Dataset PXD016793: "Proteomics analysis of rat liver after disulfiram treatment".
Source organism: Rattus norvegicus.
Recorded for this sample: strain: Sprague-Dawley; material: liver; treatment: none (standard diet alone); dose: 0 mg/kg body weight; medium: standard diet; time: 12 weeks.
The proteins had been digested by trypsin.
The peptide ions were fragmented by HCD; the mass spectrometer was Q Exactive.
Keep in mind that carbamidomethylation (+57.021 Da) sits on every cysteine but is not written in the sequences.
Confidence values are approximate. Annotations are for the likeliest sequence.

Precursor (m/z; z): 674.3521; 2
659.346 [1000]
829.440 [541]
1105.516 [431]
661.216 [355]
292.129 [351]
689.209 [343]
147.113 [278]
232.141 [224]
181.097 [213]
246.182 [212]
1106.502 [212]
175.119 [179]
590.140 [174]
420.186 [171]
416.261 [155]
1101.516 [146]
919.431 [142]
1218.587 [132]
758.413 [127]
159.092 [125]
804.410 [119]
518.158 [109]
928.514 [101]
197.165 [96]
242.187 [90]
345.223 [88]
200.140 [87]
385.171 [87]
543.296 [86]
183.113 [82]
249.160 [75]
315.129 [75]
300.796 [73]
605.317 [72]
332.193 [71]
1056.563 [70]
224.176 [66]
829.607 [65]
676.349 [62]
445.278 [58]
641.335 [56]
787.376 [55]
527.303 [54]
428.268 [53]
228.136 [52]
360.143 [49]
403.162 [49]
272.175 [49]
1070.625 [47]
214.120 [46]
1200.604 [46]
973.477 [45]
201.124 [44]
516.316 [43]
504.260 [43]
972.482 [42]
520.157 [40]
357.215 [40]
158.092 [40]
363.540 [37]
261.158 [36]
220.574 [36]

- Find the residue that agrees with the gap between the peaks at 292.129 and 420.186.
  They sit 128.057 apart, and that matches glutamine (Q) (residue mass 128.059).

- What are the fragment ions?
  y1 +K 147.113
y2 +N 261.158
y3 +A 332.193
y4 +L 445.278
y5 +A 516.316
y8 +PTD 829.440
y9 +V 928.514
y10 +Q 1056.563
b2 +YQ 292.129
b3 +Q 420.186
b3-NH3 403.162
PTDA internal 385.171

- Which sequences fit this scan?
  YQQVPTDALANK 98%
Probably mixed in: KLWDQATEEVK [z=2] - b2 242.187, y2 246.182, b3 428.268, b4 543.296, y5 605.317, y6 676.349, y7 804.410, y8 919.431, b8 972.482, b9 1101.516, y9 1105.516